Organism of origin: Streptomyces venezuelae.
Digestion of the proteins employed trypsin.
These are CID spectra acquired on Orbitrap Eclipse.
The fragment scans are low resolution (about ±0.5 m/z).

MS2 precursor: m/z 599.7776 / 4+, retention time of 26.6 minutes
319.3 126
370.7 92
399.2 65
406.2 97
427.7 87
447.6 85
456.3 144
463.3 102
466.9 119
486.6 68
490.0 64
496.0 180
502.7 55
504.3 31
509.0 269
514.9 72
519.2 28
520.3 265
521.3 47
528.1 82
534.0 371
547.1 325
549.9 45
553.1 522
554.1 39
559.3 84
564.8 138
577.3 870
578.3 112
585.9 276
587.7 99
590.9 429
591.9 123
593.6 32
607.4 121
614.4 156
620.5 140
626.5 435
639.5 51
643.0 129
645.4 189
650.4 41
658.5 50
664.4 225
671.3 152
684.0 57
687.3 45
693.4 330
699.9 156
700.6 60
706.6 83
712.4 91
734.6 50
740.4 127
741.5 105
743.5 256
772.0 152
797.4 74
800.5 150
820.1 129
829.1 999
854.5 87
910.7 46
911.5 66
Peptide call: (tmtpro)-GSRGGSGGSYGGGGSGGGYGGGSGSR
Est. probability: 99%
Formula: C88[13C]7H147N33[15N]2O38; Calculated mass: 2395.0822 Da; Mass error: -0.4 ppm; Protein's organism: Homo sapiens; Neutral mass: 2395.081 Da; Stretches of unproven order: G1-S9, Y10-G12, G24-R26
Marked peaks:
319.3 126 y3
370.7 92 y8^2+
399.2 65 y9^2+
406.2 97 y4
427.7 87 y10^2+
447.6 85 none
456.3 144 y11^2+
463.3 102 y5
466.9 119 none
486.6 68 none
490.0 64 none
496.0 180 none
502.7 55 none
504.3 31 b9^2+
509.0 269 none
514.9 72 none
519.2 28 none
520.3 265 y6
521.3 47 y6 iso1
528.1 82 y13^2+
534.0 371 none
547.1 325 none
549.9 45 none
553.1 522 none
554.1 39 none
559.3 84 y7-H2O
564.8 138 none
577.3 870 y7
578.3 112 y7 iso1
585.9 276 none
587.7 99 none
590.9 429 none
591.9 123 none
593.6 32 none
607.4 121 none
614.4 156 none
620.5 140 none
626.5 435 none
639.5 51 none
643.0 129 b12^2+
645.4 189 none
650.4 41 none
658.5 50 none
664.4 225 none
671.3 152 b13^2+
684.0 57 none
687.3 45 none
693.4 330 none
699.9 156 b14^2+
700.6 60 none
706.6 83 none
712.4 91 none
734.6 50 none
740.4 127 y8
741.5 105 none
743.5 256 b15^2+
772.0 152 b16^2+
797.4 74 y9
800.5 150 b17^2+
820.1 129 b18-H2O^2+
829.1 999 b18^2+
854.5 87 y10
910.7 46 b19^2+
911.5 66 y11